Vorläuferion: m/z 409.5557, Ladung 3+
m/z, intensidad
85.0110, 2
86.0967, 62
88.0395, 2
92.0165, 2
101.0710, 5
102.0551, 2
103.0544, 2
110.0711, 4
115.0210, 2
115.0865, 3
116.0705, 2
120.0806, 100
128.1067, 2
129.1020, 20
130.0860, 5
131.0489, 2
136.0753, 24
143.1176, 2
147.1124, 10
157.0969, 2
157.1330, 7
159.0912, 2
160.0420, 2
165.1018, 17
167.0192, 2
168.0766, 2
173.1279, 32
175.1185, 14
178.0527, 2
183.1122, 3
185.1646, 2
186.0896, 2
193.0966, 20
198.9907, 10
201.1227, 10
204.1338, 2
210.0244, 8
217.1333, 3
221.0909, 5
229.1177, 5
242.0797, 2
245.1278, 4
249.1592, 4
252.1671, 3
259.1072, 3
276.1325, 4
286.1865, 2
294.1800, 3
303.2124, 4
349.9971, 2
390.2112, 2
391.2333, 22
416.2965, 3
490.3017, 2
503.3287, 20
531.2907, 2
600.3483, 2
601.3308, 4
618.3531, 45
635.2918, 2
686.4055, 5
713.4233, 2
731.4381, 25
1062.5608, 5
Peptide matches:
1. FQGYIDSLKR [very high]
Mods: none
Elemental formula: C56H87N15O16
Monoisotopic mass: 1225.6455 Da
Precursor mass error: -0.2 ppm
Backbone bonds with an ion: 7 of 9
Source protein: Keratin, type II cytoskeletal 2 epidermal (KRT2, P35908)
Position in protein: 229-238
Species: Homo sapiens
Measured neutral mass: 1225.645 Da
Cleavage: one end was not made by the enzyme
Explained peaks: 120.0806 F immonium; 86.0967 L/I immonium; 618.3531 y5; 173.1279 internal-SL-28; 731.4381 y6; 136.0753 Y immonium; 503.3287 y4; 193.0966 internal-GY-28; 175.1185 y1; 201.1227 internal-SL; 221.0909 internal-GY; 1062.5608 y9-17; 101.0710 Q immonium; 229.1177 internal-ID; 303.2124 y2; 601.3308 y5-17; 276.1325 b2; 259.1072 b2-17; 183.1122 internal-SL-18; 252.1671 y4^2+; 416.2965 y3; 531.2907 y9-18^2+; 600.3483 y5-18; 713.4233 y6-18; 286.1865 y2-17; 88.0395 D immonium

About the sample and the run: In terms of species, the sample is from Homo sapiens. Conditions of this sample: material: eccrine sweat; clinical group: healthy. Digestion of the proteins employed trypsin. MS instrument: Q Exactive Plus. Peaks come from MaxQuant's processed lists, in which most multiply charged fragments are given as 1+.